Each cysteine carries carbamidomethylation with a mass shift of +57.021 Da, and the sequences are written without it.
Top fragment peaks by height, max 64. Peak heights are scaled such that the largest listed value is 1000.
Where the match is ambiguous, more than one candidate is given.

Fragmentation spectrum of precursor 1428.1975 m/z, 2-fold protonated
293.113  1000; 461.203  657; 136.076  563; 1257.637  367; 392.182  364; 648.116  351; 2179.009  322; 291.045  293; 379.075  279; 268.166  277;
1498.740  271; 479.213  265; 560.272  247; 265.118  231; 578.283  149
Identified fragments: 136.076 is Imm-Y; 265.118 is a2; 293.113 is b2; 392.182 is b3; 461.203 is b4-H2O; 479.213 is b4; 560.272 is b5-H2O; 578.283 is b5; 1257.637 is y12; 1498.740 is y15
Candidate: YEVSVVPEYFSGPGSPLTGNAATEEVR
Match confidence: probable, 90%
Also possible: none
Modifications: none
Formula: C127H191N31O44
Precursor mass error: +5.0 ppm
Matched intensity: 73%
Bonds covered: 6 of 26
Protein match: Collagen alpha-1(XII) chain (COL12A1, A0A3Q2HPX3)
Protein positions: 788-814
Species: Equus caballus
Measured neutral mass: 2854.380 Da

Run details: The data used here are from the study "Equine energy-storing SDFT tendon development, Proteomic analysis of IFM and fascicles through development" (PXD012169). Sample source (organism): Equus caballus. Sample details: material: superficial digital flexor tendon fascicles; time: 0 days (not weight-bearing). Enzyme used for proteolysis: trypsin. Tandem mass spectra were obtained on Q Exactive.